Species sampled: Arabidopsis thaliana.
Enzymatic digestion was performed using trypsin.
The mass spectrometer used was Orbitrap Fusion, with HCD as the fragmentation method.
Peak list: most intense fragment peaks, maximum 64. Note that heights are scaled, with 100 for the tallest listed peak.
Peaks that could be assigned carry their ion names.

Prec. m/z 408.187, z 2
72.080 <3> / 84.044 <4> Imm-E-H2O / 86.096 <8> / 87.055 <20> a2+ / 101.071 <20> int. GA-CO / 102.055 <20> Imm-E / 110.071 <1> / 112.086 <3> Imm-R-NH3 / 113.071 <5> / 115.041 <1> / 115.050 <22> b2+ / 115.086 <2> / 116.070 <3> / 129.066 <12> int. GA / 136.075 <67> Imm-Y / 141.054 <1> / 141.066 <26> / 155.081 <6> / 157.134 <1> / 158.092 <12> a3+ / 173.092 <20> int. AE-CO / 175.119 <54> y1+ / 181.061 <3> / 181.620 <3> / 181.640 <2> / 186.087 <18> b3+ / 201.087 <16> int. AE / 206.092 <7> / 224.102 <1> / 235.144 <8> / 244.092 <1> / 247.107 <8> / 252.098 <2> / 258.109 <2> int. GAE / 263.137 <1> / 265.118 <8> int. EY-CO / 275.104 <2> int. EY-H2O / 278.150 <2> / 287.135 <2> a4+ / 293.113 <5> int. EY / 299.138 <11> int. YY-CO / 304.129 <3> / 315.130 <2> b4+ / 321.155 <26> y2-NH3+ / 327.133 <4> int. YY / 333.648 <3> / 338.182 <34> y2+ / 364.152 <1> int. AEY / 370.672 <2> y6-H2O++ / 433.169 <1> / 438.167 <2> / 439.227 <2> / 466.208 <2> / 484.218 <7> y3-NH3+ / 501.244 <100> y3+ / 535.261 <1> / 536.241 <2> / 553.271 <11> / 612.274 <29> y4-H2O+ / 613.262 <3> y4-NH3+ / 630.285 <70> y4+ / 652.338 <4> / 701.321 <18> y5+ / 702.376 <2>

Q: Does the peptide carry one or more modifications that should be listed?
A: None to report.

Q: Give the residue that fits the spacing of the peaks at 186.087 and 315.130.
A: Spacing 129.043 -> glutamate (E), residue mass 129.043.

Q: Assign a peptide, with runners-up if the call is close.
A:
1. GGAEYYR - 98%

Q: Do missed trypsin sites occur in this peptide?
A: No.

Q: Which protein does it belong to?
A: Chlorophyll a-b binding protein CP26, chloroplastic (LHCB5, Q9XF89), residues 183 to 189; number of other genes with the same peptide: 2.